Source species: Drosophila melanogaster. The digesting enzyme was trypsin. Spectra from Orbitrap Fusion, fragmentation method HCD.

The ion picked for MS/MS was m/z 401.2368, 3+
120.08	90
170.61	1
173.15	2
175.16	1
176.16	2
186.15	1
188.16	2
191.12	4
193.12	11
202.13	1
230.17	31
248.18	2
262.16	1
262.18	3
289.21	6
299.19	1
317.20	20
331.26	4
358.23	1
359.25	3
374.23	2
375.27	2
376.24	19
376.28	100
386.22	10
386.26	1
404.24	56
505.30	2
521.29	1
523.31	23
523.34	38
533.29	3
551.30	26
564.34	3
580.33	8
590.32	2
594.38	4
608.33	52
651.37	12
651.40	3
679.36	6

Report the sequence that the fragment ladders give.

Given a precursor m/z of 401.2368 and a charge of 3+, the neutral mass equals 1200.689 Da.

y ions, from the C-terminus, starting at water plus a proton (19.018):
y1 376.28: +357.26 = K(+229.16)
y2 523.34: +147.06 = F
y3 594.38: +71.04 = A
y4 651.40: +57.02 = G
What remains between the final y ion and the whole peptide (MH+)? 550.30 = an unassigned stretch

b fragments, read from the N-terminus, starting with one proton (1.007):
b1 317.20: +316.19 = S with the terminal +229.16
b2 404.24: +87.04 = S
b3 551.30: +147.06 = F
b4 608.33: +57.03 = G
b5 679.36: +71.03 = A
From the final b ion to the whole peptide (MH+ minus water): 504.33 = a mass that would fit F + K(+229.16)

The peptide matched here is [+229.1629]-SSFGAFK[+229.1629]; its mass is calculated as 1200.691 Da.

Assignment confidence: almost certain
Labelled peaks: 376.28 is y1+, 120.08 is imm(F), 404.24 is b2+, 608.33 is b4+, 523.34 is y2+, 230.17 is intact tag, 551.30 is b3+, 523.31 is a3+, 317.20 is b1+, 376.24 is a2+, 651.37 is a5+, 386.22 is b2-H2O+, 580.33 is a4+, 289.21 is a1+, 679.36 is b5+, 594.38 is y3+, 533.29 is b3-H2O+, 651.40 is y4+, 262.18 is y2++, 359.25 is y1-NH3+, 590.32 is b4-H2O+